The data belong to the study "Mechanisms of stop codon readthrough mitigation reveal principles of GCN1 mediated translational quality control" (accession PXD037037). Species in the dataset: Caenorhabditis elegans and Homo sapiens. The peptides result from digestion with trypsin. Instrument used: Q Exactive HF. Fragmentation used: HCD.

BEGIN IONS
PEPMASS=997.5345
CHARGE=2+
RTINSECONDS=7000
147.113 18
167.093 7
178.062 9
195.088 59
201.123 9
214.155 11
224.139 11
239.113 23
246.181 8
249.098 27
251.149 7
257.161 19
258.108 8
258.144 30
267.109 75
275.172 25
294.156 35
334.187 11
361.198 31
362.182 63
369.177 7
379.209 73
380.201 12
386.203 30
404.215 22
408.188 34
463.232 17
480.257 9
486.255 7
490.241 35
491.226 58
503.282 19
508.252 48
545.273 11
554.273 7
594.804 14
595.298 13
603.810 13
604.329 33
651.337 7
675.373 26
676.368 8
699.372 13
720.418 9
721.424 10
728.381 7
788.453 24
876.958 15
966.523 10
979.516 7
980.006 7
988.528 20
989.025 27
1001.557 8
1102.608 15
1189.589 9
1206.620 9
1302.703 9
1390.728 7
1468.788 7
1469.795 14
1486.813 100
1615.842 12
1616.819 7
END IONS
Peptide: QLHEPSTVTNVLATVEQK
Est. probability: 0.99
Chemical formula: C86H144N24O30
Calculated monoisotopic mass: 1993.0480 Da
Error: +3.2 ppm
Share of listed intensity explained: 78%
Protein: Receptor expression-enhancing protein (yop-1, Q9N4G8)
Observed mass: 1993.054 Da
Fragment matches: y1 +K at 147.113; y2 +Q at 275.172; y3 +E at 404.215; y4 +V at 503.282; y5 +T at 604.329; y6 +A at 675.373; y7 +L at 788.453; y9 +NV at 1001.557; y10 +T at 1102.608; y14 at 1486.813; y15 +E at 1615.842; y16++ +H at 876.958; b3 +QLH at 379.209; b4 +E at 508.252; b10++ at 554.273; b11 +V at 1206.620; b11++ at 603.810; b13 +LA at 1390.728; y2-H2O at 257.161; y2-NH3 at 258.144; y3-H2O at 386.203; y4-NH3 at 486.255; y14-H2O at 1468.788; y14-NH3 at 1469.795; b2-H2O at 224.139; b3-H2O at 361.198; b3-NH3 at 362.182; b4-H2O at 490.241; b4-NH3 at 491.226; b10-H2O++ at 545.273; b11-NH3 at 1189.589; b11-H2O++ at 594.804; b11-NH3++ at 595.298; a2 at 214.155; a4 at 480.257; parent-H2O++ at 988.528; parent-NH3++ at 989.025; TV internal at 201.123; HE-CO internal at 239.113; HE-H2O internal at 249.098; LH internal at 251.149; EQ internal at 258.108; HE internal at 267.109